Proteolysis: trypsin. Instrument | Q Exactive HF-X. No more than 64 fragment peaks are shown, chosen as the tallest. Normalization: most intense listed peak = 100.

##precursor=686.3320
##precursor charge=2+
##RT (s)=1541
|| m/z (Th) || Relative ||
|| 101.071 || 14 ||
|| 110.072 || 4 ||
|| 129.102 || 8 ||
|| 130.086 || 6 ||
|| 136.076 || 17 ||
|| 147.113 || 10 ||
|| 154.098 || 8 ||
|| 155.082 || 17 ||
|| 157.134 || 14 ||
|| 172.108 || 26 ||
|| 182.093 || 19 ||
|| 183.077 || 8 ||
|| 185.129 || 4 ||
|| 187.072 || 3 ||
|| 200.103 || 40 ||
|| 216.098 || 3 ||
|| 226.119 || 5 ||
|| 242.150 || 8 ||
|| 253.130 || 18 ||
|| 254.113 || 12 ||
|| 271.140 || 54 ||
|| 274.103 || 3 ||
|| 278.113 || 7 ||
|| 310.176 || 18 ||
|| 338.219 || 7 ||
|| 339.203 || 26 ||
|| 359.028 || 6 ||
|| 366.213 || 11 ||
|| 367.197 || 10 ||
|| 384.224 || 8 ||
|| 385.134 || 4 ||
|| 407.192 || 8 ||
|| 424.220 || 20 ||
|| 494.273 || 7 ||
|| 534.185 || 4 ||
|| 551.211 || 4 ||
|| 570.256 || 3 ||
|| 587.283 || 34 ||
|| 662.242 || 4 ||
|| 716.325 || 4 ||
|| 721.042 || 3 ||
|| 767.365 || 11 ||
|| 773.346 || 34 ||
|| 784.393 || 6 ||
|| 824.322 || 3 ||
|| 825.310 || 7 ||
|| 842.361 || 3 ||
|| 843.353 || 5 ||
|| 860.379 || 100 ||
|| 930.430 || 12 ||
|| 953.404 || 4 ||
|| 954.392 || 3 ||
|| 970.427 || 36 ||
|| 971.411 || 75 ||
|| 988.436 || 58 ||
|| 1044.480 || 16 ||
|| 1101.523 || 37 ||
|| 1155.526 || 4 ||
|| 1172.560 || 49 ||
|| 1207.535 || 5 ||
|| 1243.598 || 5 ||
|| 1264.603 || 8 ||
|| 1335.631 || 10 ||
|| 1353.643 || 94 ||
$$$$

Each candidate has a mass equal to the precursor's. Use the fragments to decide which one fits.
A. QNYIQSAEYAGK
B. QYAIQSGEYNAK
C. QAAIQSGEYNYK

C, which is QAAIQSGEYNYK.

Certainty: 0.99
Matched peaks: 101.071 [a1], 129.102 [y1-H2O], 130.086 [y1-NH3], 136.076 [immonium Y], 147.113 [y1], 157.134 [internal AI-CO], 172.108 [a2], 182.093 [b2-H2O], 183.077 [b2-NH3], 185.129 [internal AI], 187.072 [internal GE], 200.103 [b2], 216.098 [internal QS], 242.150 [internal IQ], 253.130 [b3-H2O], 254.113 [b3-NH3], 271.140 [b3], 274.103 [internal SGE], 278.113 [internal YN], 310.176 [y2], 366.213 [b4-H2O], 367.197 [b4-NH3], 384.224 [b4], 407.192 [y3-NH3], 424.220 [y3], 494.273 [b5-H2O], 570.256 [y4-NH3], 587.283 [y4], 716.325 [y5], 767.365 [b8-H2O], 773.346 [y6], 842.361 [y7-H2O], 843.353 [y7-NH3], 860.379 [y7], 930.430 [b9-H2O], 970.427 [y8-H2O], 971.411 [y8-NH3], 988.436 [y8], 1044.480 [b10-H2O], 1101.523 [y9], 1155.526 [y10-NH3], 1172.560 [y10], 1207.535 [b11-H2O], 1243.598 [y11]